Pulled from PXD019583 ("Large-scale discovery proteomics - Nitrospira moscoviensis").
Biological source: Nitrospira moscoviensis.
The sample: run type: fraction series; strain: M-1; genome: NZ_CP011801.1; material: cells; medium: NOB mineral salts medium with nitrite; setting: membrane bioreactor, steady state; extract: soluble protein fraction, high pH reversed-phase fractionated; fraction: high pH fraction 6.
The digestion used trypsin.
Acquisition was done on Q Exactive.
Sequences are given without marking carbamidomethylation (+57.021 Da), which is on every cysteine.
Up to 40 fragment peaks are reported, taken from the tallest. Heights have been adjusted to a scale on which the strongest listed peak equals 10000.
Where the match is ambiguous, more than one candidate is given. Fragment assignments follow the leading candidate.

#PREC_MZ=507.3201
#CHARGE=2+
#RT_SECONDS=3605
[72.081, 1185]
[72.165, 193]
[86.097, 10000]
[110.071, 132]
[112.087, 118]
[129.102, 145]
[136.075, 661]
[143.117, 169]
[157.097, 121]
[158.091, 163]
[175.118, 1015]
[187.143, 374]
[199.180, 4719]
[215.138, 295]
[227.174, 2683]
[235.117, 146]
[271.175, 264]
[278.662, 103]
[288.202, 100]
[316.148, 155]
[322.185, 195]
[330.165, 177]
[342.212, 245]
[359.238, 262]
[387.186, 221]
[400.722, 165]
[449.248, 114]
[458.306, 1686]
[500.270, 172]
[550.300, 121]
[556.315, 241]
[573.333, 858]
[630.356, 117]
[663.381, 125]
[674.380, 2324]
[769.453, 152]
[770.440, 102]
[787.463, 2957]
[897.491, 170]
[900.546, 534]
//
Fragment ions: {"175.12": "y1+", "288.20": "y2+", "359.24": "y3+", "458.31": "y4+", "573.33": "y5+", "674.38": "y6+", "787.46": "y7+", "900.55": "y8+", "227.17": "b2+", "158.09": "y1-NH3+", "271.18": "y2-NH3+", "342.21": "y3-NH3+", "769.45": "y7-H2O+", "770.44": "y7-NH3+", "199.18": "a2+", "187.14": "IT-CO internal", "215.14": "IT internal", "316.15": "TDV internal", "330.17": "ITD internal", "387.19": "TDVA internal", "72.08": "imm(V)", "86.10": "imm(L/I)", "112.09": "imm(R-NH3)"}
Best candidate: ILITDVALR 0.99
Elemental formula: C46H84N12O13 | Mass error: -2.4 ppm | Bonds covered: 8 of 8 | Organism: Nitrospira moscoviensis | Observed mass: 1012.626 Da | Residues the ladder does not order: none